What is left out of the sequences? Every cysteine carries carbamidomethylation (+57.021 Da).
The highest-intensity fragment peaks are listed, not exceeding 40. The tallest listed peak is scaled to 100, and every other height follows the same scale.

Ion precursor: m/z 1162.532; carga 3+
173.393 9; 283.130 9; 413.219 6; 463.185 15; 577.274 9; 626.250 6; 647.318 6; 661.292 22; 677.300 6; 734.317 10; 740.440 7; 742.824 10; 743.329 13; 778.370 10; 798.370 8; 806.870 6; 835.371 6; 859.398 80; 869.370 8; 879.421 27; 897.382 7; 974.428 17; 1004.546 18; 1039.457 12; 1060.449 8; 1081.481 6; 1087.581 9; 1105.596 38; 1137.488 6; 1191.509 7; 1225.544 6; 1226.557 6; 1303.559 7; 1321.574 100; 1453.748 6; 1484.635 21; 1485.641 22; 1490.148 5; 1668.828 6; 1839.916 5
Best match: LLPPFATTYTPSYSGAGGGYYPSYDPN[+0.9840]GHAVTY
Conf.: strong
Elemental formula: C163H221N35O51
Species: Ferrimicrobium acidiphilum
Precursor neutral mass: 3484.574 Da
Order taken from the database: L1-T7, T8-Y9, P11-Y20, P22-S23, P26-N27, G28-V31, T32-Y33
Peak labels:
283.130  y2
413.219  int(PPFA)
463.185  int(PSYD)
577.274  int(PN[+0.9840]GHAV)
647.318  y6
661.292  y12++
734.317  y13-NH3++
740.440  b7
742.824  y13++
743.329  y13++ iso1
859.398  y8
974.428  y9
1004.546  b9
1087.581  b10-H2O
1105.596  b10
1137.488  y10
1303.559  y12-H2O
1321.574  y12
1484.635  y13
1485.641  y13 iso1

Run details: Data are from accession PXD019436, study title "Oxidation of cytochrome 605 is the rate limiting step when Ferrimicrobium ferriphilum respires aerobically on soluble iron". The sample derives from Ferrimicrobium acidiphilum DSM 19497. Conditions of this sample: run type: fraction series; strain: DSM 19497; material: cells; fraction: basic reverse phase fraction 01. Protein cleavage by trypsin. Acquired on Orbitrap Fusion with HCD.